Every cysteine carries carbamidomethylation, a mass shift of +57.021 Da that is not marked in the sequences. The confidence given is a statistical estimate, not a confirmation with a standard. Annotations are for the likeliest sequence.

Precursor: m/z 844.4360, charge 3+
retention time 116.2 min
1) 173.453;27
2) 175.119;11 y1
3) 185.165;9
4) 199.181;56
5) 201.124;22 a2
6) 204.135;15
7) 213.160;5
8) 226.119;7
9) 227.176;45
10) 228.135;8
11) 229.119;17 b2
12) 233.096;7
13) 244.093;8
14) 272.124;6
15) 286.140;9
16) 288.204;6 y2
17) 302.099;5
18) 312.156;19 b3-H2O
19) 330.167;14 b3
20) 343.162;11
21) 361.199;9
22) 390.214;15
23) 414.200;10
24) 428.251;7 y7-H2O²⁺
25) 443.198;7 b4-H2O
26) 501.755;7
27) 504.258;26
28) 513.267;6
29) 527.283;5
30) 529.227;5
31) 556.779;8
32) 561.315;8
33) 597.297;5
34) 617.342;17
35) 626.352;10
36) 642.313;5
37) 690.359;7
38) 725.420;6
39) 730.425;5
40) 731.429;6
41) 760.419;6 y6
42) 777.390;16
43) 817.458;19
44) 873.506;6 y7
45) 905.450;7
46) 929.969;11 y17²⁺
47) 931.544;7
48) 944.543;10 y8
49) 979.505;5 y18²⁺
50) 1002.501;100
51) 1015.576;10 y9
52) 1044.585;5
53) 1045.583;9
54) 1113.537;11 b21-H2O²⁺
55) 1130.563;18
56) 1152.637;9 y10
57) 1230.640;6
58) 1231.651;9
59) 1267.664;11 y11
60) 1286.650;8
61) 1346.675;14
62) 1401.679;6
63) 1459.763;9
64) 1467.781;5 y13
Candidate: DITMIVGNGYTVDHAAITLEELR (99%)
PTMs: none; Precursor mass error: +4.9 ppm; Explained intensity: 24%; Cleavages seen: 13 of 22; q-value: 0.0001; Source protein: L-erythro-3,5-diaminohexanoate dehydrogenase (kdd, Q8RHX3); Position in protein: 309-331; Neutral mass: 2530.286 Da

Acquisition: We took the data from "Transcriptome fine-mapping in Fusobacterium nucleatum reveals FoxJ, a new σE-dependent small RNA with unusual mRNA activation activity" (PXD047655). Derived from Fusobacterium nucleatum subsp. nucleatum ATCC 23726. The sample: strain: ATCC 23726; material: cells; genome: NZ_CP028109.1. Proteins were subjected to digestion with trypsin. The instrument in this experiment was Orbitrap Fusion; ions were fragmented by HCD.